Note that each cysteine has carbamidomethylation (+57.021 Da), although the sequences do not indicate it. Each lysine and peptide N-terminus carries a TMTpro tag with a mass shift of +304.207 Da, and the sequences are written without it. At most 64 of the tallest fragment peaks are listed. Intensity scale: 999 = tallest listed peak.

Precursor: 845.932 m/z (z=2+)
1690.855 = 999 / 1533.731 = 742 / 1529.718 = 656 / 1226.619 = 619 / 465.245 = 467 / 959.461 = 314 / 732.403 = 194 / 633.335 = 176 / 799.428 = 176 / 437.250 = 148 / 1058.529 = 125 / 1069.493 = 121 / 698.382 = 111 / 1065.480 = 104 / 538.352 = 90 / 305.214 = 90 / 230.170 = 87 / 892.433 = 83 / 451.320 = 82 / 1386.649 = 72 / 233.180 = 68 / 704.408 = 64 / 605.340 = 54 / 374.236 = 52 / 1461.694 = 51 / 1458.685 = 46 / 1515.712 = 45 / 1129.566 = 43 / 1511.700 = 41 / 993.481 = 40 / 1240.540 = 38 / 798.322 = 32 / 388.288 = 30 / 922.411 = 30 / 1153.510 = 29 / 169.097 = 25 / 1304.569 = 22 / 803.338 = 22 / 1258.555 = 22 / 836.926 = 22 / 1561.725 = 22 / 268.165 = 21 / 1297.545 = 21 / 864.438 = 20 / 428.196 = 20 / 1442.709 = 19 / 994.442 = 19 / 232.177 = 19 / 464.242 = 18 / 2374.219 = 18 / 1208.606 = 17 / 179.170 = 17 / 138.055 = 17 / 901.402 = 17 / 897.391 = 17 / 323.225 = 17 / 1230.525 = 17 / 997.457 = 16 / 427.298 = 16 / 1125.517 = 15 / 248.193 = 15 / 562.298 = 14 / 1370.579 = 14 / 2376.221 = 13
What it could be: {"CPAVCTCSK": "99%"}
Mods: only the fixed ones
Calculated monoisotopic mass: 1689.8498 Da
Explained intensity: 62%
Bond coverage: 8 of 8
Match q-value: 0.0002
From protein: Leucine-rich glioma-inactivated protein 1 (Lgi1, Q8K4Y5)
Taxon: Rattus norvegicus
Stretches of unproven order: none
Peak annotations: internal-PA 169.097, internal-PAV 268.165, whole tag 305.214, internal-PAVC 428.196, a1+ 437.250, y1+ 451.320, b1+ 465.245, y2+ 538.352, b2+ 562.298, a3+ 605.340, b3+ 633.335, y3+ 698.382, a4+ 704.408, b4+ 732.403, y4+ 799.428, precursor-H2O++ 836.926, a5+ 864.438, b5+ 892.433, y5+ 959.461, b6+ 993.481, y6+ 1058.529, a7+ 1125.517, y7+ 1129.566, b7+ 1153.510, y8-H2O+ 1208.606, y8+ 1226.619, b8+ 1240.540, precursor+ 1690.855

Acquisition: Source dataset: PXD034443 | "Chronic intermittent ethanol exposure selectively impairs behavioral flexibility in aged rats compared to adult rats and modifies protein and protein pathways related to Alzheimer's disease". This one is from Rattus norvegicus. Recorded for this sample: material: hippocampus; time: aged (70 weeks old at start); tmt mix: ethanol gavage and water gavage rats; fraction: 6. Cleaved with trypsin. What were the spectra measured on? Q Exactive HF.